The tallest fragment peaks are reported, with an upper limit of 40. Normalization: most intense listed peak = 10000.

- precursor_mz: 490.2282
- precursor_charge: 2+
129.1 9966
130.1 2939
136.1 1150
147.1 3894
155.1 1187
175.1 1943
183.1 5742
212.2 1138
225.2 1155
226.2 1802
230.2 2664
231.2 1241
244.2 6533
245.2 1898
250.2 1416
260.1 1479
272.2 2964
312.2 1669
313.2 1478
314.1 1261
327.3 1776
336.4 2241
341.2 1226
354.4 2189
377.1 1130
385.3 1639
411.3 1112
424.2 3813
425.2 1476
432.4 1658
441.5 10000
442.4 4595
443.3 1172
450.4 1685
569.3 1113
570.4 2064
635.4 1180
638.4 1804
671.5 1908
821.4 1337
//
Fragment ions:
ion	m/z
y1 +K	147.1
y1-H2O	129.1
y3-H3PO4	327.3
y4-H3PO4	424.2
b6-NH3	635.4
a2 or y2-H3PO4	230.2
precursor-H3PO4^2	441.5
Best hit: KEEAPPT(+79.97)K
Confidence: 95%
Calculated monoisotopic mass: 978.4423 Da
Precursor mass error: -0.5 ppm
Observed mass: 978.442 Da

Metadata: Sample species: Mus musculus. The data come from Orbitrap Fusion Lumos. Fragment masses are of low resolution, good to about 0.5 m/z.